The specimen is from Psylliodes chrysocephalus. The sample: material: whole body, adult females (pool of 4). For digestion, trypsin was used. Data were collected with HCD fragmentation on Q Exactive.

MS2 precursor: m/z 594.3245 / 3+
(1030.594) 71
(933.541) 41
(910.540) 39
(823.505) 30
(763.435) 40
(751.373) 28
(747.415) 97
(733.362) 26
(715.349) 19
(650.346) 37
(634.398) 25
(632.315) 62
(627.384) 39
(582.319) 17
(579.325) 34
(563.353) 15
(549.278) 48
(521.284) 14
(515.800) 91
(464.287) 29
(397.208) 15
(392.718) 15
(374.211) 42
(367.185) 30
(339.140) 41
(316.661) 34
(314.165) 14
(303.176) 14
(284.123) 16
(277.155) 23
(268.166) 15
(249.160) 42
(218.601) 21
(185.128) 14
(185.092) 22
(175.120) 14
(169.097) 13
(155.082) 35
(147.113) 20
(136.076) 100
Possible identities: {"HGSGPLTTPGIEAVGFIK": 0.99}
Modifications: none | Calculated mass: 1779.9519 Da | Error: -0.1 ppm | Share of listed intensity explained: 52% | Cleavages seen: 10 of 17 | Source protein: Glucose-methanol-choline oxidoreductase N-terminal domain-containing protein (PSYICH_LOCUS8790, A0A9P0GFY0) | Position in protein: 384-401 | Taxon: Psylliodes chrysocephalus
Peak assignments:
mz,ion
515.800,y10²⁺
1030.594,y10
632.315,b7-H2O
549.278,b6
339.140,b4
933.541,y9
763.435,y7
155.082,GP internal
316.661,b7-H2O²⁺
367.185,b8-H2O²⁺
464.287,y4
751.373,b8
733.362,b8-H2O
634.398,y6
218.601,b5²⁺
147.113,y1
563.353,y5
397.208,PGIE internal
268.166,GPL internal
521.284,a6